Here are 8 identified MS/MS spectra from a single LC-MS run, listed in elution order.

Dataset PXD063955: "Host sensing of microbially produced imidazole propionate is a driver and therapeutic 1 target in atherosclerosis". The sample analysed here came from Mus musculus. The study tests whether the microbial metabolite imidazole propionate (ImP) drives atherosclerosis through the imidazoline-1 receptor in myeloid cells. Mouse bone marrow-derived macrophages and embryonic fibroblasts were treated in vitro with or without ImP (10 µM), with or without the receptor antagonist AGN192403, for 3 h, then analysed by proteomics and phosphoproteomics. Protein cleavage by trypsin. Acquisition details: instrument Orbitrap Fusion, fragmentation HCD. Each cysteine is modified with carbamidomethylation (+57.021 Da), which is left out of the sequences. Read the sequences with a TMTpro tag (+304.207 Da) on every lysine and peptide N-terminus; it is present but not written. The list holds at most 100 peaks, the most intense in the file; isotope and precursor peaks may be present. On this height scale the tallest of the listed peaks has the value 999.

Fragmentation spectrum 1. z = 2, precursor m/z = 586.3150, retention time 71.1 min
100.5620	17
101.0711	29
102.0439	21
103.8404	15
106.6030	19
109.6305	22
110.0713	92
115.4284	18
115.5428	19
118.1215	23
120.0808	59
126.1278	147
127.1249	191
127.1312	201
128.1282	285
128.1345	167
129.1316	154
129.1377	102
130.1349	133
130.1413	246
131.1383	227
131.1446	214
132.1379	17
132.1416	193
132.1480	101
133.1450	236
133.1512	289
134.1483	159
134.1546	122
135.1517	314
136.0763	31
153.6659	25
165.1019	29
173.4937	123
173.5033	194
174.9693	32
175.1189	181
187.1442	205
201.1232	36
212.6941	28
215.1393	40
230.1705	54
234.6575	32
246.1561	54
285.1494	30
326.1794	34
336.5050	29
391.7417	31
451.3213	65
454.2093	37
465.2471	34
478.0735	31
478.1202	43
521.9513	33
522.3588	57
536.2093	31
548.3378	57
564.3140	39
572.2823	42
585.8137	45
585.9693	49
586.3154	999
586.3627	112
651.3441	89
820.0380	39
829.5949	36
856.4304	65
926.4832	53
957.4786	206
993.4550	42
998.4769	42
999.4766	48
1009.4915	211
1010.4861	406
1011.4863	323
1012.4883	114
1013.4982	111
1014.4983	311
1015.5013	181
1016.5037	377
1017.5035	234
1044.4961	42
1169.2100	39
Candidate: CVSFQAR
P(correct): 90%
PTMs: only the fixed ones | Observed mass: 1170.615 Da
Peak annotations: {"101.0711": "Q immonium", "120.0808": "F immonium", "126.1278": "reporter ion", "127.1249": "reporter ion", "127.1312": "reporter ion", "128.1282": "reporter ion", "128.1345": "reporter ion", "129.1316": "reporter ion", "129.1377": "reporter ion", "130.1349": "reporter ion", "130.1413": "reporter ion", "131.1383": "reporter ion", "131.1446": "reporter ion", "132.1379": "reporter ion", "132.1416": "reporter ion", "132.1480": "reporter ion", "133.1450": "reporter ion", "133.1512": "reporter ion", "134.1483": "reporter ion", "134.1546": "reporter ion", "135.1517": "reporter ion", "175.1189": "y1", "246.1561": "y2", "465.2471": "b1", "564.3140": "b2", "586.3154": "precursor++", "651.3441": "b3", "926.4832": "b5"}

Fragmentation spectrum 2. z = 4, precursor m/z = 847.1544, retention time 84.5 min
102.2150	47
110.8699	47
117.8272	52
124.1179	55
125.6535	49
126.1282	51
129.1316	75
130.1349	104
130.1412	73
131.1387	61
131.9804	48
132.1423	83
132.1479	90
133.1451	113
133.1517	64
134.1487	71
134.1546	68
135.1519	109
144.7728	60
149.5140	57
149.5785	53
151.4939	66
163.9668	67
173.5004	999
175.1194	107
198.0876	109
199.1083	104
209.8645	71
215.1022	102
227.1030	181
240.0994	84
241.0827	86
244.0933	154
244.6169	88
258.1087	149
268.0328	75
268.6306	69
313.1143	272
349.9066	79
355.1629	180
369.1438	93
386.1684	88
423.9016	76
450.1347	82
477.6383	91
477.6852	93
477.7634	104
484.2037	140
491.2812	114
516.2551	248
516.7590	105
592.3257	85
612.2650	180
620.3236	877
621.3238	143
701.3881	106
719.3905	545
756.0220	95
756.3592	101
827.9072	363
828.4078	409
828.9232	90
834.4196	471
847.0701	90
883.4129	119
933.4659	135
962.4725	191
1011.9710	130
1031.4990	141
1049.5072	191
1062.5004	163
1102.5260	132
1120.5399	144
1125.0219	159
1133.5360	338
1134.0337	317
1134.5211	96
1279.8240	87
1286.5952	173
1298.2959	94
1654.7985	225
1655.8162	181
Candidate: GEEVDQSAPEQEQPATVSHEEEQASTIR
P(correct): 90%
PTMs: only the fixed ones | Observed mass: 3384.588 Da
Peak annotations: {"126.1282": "reporter ion", "129.1316": "reporter ion", "130.1349": "reporter ion", "130.1412": "reporter ion", "131.1387": "reporter ion", "132.1423": "reporter ion", "132.1479": "reporter ion", "133.1451": "reporter ion", "133.1517": "reporter ion", "134.1487": "reporter ion", "134.1546": "reporter ion", "135.1519": "reporter ion", "175.1194": "y1", "199.1083": "internal PE-CO", "215.1022": "internal VD", "227.1030": "internal PE", "240.0994": "internal EQ-H2O", "244.0933": "internal DQ", "258.1087": "internal EQ", "355.1629": "internal PEQ", "386.1684": "internal QEQ", "484.2037": "internal PEQE", "491.2812": "b2", "592.3257": "a3", "612.2650": "internal PEQEQ", "620.3236": "b3", "621.3238": "b3 iso1", "701.3881": "b4-H2O", "719.3905": "b4", "756.0220": "y20+++", "756.3592": "y20+++ iso1", "827.9072": "y15++", "828.4078": "y15++ iso1", "834.4196": "b5", "883.4129": "y16-NH3++", "933.4659": "y8", "962.4725": "b6", "1011.9710": "y18-NH3++", "1031.4990": "b7-H2O", "1049.5072": "b7", "1062.5004": "y9", "1102.5260": "b8-H2O", "1120.5399": "b8", "1125.0219": "y20-NH3++", "1133.5360": "y20++", "1134.0337": "y20++ iso1", "1286.5952": "y11", "1654.7985": "y15"}

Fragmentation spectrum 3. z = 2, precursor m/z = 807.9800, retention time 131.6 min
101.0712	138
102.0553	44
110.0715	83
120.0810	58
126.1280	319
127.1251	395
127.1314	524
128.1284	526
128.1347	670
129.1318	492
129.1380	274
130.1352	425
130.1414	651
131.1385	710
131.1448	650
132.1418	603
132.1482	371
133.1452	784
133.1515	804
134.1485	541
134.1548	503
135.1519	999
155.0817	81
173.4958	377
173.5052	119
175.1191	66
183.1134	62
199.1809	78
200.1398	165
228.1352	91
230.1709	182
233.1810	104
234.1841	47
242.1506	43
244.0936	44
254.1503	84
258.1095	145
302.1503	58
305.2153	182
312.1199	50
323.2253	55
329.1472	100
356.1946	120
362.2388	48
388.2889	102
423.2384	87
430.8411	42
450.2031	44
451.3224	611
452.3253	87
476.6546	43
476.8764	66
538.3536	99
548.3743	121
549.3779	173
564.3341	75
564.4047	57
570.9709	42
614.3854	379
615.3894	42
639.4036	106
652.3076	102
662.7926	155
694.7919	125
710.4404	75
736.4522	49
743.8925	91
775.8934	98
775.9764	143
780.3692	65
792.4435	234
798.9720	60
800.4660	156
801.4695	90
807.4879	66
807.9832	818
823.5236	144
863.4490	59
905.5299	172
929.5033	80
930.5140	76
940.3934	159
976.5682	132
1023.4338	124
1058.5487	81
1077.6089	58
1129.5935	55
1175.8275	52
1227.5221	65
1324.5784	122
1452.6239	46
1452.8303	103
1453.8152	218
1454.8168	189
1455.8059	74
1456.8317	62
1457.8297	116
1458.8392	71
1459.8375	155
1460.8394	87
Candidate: GTTLDLATSK
P(correct): 99%
PTMs: only the fixed ones | Observed mass: 1613.945 Da
Peak annotations: {"126.1280": "reporter ion", "127.1251": "reporter ion", "127.1314": "reporter ion", "128.1284": "reporter ion", "128.1347": "reporter ion", "129.1318": "reporter ion", "129.1380": "reporter ion", "130.1352": "reporter ion", "130.1414": "reporter ion", "131.1385": "reporter ion", "131.1448": "reporter ion", "132.1418": "reporter ion", "132.1482": "reporter ion", "133.1452": "reporter ion", "133.1515": "reporter ion", "134.1485": "reporter ion", "134.1548": "reporter ion", "135.1519": "reporter ion", "305.2153": "intact tag", "362.2388": "b1", "451.3224": "y1", "452.3253": "y1 iso1", "538.3536": "y2", "564.3341": "b3", "639.4036": "y3", "710.4404": "y4", "792.4435": "b5", "807.9832": "precursor++", "823.5236": "y5", "905.5299": "b6", "976.5682": "b7", "1077.6089": "b8"}

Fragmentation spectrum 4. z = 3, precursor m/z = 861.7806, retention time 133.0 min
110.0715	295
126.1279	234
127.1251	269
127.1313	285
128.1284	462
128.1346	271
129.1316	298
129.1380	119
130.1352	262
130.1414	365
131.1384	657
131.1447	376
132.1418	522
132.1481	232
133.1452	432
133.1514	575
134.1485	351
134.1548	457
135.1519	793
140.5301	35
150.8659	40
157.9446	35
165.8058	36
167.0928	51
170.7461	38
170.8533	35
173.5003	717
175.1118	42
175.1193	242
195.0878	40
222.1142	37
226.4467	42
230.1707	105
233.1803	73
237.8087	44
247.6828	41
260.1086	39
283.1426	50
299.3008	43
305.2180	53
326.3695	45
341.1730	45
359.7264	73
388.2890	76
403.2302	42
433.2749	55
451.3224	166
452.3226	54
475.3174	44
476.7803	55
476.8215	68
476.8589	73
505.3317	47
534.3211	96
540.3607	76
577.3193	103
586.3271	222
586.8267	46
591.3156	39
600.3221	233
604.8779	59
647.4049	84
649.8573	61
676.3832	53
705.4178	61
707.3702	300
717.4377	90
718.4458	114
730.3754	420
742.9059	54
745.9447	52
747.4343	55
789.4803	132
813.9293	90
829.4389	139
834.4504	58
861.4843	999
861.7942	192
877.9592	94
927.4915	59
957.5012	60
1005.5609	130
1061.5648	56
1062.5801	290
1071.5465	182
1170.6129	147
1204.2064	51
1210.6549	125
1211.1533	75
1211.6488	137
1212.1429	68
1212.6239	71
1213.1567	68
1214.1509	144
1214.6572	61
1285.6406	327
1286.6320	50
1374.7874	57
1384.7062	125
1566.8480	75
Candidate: QTLAATDGHVDVNQVPETLDR
P(correct): 99%
PTMs: only the fixed ones | Observed mass: 2582.320 Da
Peak annotations: {"110.0715": "H immonium", "126.1279": "reporter ion", "127.1251": "reporter ion", "127.1313": "reporter ion", "128.1284": "reporter ion", "128.1346": "reporter ion", "129.1316": "reporter ion", "129.1380": "reporter ion", "130.1352": "reporter ion", "130.1414": "reporter ion", "131.1384": "reporter ion", "131.1447": "reporter ion", "132.1418": "reporter ion", "132.1481": "reporter ion", "133.1452": "reporter ion", "133.1514": "reporter ion", "134.1485": "reporter ion", "134.1548": "reporter ion", "135.1519": "reporter ion", "167.0928": "internal GH-CO", "175.1193": "y1", "195.0878": "internal GH", "403.2302": "y3", "433.2749": "b1", "534.3211": "b2", "591.3156": "b9-H2O++", "600.3221": "b9++", "647.4049": "b3", "649.8573": "b10++", "707.3702": "b11++", "718.4458": "b4", "730.3754": "y6", "789.4803": "b5", "813.9293": "b13++", "829.4389": "y7", "877.9592": "b14++", "927.4915": "b15++", "957.5012": "y8", "1005.5609": "b7", "1062.5801": "b8", "1071.5465": "y9", "1170.6129": "y10", "1285.6406": "y11", "1384.7062": "y12"}

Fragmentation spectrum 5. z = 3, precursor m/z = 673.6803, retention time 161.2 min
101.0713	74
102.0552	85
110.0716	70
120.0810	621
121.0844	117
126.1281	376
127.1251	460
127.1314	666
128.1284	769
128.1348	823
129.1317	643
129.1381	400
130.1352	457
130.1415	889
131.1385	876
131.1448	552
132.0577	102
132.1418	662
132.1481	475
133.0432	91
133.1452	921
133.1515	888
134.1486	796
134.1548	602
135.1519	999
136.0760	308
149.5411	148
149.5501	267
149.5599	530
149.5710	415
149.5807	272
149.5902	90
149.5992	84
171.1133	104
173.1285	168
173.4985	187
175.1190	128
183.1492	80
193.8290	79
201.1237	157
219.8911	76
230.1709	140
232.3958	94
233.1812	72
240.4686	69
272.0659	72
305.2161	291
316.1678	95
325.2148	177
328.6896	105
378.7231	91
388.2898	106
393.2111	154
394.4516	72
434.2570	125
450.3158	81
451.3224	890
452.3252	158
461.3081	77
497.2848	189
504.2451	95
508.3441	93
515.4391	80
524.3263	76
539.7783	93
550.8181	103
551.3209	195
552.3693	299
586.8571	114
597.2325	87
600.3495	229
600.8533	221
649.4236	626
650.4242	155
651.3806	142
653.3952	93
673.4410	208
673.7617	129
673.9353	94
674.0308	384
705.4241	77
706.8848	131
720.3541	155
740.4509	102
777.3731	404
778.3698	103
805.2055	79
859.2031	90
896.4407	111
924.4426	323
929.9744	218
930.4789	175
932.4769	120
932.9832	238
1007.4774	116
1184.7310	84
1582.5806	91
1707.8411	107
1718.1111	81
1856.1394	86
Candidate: EGNDGFTVDMPTK
P(correct): 90%
PTMs: only the fixed ones | Observed mass: 2018.019 Da
Peak annotations: {"102.0552": "E immonium", "120.0810": "F immonium", "121.0844": "F immonium iso1", "126.1281": "reporter ion", "127.1251": "reporter ion", "127.1314": "reporter ion", "128.1284": "reporter ion", "128.1348": "reporter ion", "129.1317": "reporter ion", "129.1381": "reporter ion", "130.1352": "reporter ion", "130.1415": "reporter ion", "131.1385": "reporter ion", "131.1448": "reporter ion", "132.1418": "reporter ion", "132.1481": "reporter ion", "133.1452": "reporter ion", "133.1515": "reporter ion", "134.1486": "reporter ion", "134.1548": "reporter ion", "135.1519": "reporter ion", "305.2161": "intact tag", "325.2148": "y3++", "434.2570": "b1", "451.3224": "y1", "452.3252": "y1 iso1", "552.3693": "y2", "649.4236": "y3", "650.4242": "y3 iso1", "720.3541": "b4", "777.3731": "b5", "778.3698": "b5 iso1", "924.4426": "b6", "1007.4774": "b7-H2O"}

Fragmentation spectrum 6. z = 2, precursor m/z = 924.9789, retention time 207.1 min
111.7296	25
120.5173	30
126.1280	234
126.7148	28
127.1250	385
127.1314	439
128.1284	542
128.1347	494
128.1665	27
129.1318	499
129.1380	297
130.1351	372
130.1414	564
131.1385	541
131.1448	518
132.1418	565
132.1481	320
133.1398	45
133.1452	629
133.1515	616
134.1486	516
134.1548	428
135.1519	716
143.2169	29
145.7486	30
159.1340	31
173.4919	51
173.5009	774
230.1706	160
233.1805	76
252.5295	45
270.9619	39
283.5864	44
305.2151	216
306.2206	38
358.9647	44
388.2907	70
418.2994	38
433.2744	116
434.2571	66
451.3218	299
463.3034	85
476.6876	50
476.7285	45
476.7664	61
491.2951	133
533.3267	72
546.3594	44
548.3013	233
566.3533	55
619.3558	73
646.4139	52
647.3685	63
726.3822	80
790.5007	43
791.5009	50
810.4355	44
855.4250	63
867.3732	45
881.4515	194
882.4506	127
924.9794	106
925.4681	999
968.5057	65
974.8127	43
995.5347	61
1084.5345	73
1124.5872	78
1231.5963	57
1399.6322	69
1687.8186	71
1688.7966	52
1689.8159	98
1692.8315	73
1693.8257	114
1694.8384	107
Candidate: WQFDIECDK
P(correct): 99%
PTMs: only the fixed ones | Observed mass: 1847.943 Da
Peak annotations: {"126.1280": "reporter ion", "127.1250": "reporter ion", "127.1314": "reporter ion", "128.1284": "reporter ion", "128.1347": "reporter ion", "129.1318": "reporter ion", "129.1380": "reporter ion", "130.1351": "reporter ion", "130.1414": "reporter ion", "131.1385": "reporter ion", "131.1448": "reporter ion", "132.1418": "reporter ion", "132.1481": "reporter ion", "133.1398": "reporter ion", "133.1452": "reporter ion", "133.1515": "reporter ion", "134.1486": "reporter ion", "134.1548": "reporter ion", "135.1519": "reporter ion", "305.2151": "intact tag", "306.2206": "intact tag iso1", "451.3218": "y1", "463.3034": "a1", "491.2951": "b1", "566.3533": "y2", "619.3558": "b2", "726.3822": "y3", "855.4250": "y4", "881.4515": "b4", "882.4506": "b4 iso1", "924.9794": "precursor++", "968.5057": "y5"}

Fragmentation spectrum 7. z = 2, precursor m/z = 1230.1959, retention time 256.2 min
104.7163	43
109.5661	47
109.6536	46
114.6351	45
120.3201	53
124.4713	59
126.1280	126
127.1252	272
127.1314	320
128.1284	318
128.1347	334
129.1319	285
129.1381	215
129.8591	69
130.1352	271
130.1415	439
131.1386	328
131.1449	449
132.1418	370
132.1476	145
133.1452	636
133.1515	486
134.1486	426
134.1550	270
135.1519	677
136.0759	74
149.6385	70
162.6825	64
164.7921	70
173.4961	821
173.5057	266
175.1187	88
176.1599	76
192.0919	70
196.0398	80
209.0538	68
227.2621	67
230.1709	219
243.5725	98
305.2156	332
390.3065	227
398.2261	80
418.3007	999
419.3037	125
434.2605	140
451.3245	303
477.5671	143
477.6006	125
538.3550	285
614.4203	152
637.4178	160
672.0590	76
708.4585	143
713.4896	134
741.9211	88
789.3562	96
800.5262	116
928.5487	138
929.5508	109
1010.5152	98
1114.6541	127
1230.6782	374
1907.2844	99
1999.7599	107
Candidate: LPVVSSVACGASVGYAVSK
P(correct): 99%
PTMs: only the fixed ones | Observed mass: 2458.377 Da
Peak annotations: {"126.1280": "reporter ion", "127.1252": "reporter ion", "127.1314": "reporter ion", "128.1284": "reporter ion", "128.1347": "reporter ion", "129.1319": "reporter ion", "129.1381": "reporter ion", "130.1352": "reporter ion", "130.1415": "reporter ion", "131.1386": "reporter ion", "131.1449": "reporter ion", "132.1418": "reporter ion", "132.1476": "reporter ion", "133.1452": "reporter ion", "133.1515": "reporter ion", "134.1486": "reporter ion", "134.1550": "reporter ion", "135.1519": "reporter ion", "136.0759": "Y immonium", "305.2156": "intact tag", "390.3065": "a1", "418.3007": "b1", "419.3037": "b1 iso1", "451.3245": "y1", "538.3550": "y2", "614.4203": "b3", "637.4178": "y3", "708.4585": "y4", "713.4896": "b4", "800.5262": "b5", "928.5487": "y6", "929.5508": "y6 iso1", "1114.6541": "y8"}

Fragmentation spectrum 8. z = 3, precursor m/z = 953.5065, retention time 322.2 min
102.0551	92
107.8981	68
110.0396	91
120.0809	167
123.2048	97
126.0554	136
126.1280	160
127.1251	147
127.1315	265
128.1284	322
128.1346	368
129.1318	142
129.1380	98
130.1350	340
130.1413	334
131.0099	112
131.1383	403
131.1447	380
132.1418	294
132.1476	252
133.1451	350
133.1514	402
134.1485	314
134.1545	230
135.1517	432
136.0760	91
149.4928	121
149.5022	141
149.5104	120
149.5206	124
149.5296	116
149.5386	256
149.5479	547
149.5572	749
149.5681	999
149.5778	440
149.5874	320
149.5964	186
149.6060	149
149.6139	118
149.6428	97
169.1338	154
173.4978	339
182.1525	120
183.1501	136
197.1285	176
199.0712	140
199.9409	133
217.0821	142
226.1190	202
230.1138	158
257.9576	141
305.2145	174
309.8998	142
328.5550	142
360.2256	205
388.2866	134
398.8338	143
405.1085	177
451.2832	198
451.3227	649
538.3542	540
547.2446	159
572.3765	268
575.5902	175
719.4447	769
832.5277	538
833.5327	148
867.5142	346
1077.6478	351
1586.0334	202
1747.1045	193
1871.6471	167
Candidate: GPLFLCEDSELESPLSELSK
P(correct): 90%
PTMs: only the fixed ones | Observed mass: 2857.498 Da
Peak annotations: {"102.0551": "E immonium", "120.0809": "F immonium", "126.1280": "reporter ion", "127.1251": "reporter ion", "127.1315": "reporter ion", "128.1284": "reporter ion", "128.1346": "reporter ion", "129.1318": "reporter ion", "129.1380": "reporter ion", "130.1350": "reporter ion", "130.1413": "reporter ion", "131.1383": "reporter ion", "131.1447": "reporter ion", "132.1418": "reporter ion", "132.1476": "reporter ion", "133.1451": "reporter ion", "133.1514": "reporter ion", "134.1485": "reporter ion", "134.1545": "reporter ion", "135.1517": "reporter ion", "305.2145": "intact tag", "405.1085": "internal CED", "451.3227": "y1", "538.3542": "y2", "572.3765": "b3", "719.4447": "b4", "832.5277": "b5", "833.5327": "b5 iso1", "867.5142": "y5", "1077.6478": "y7"}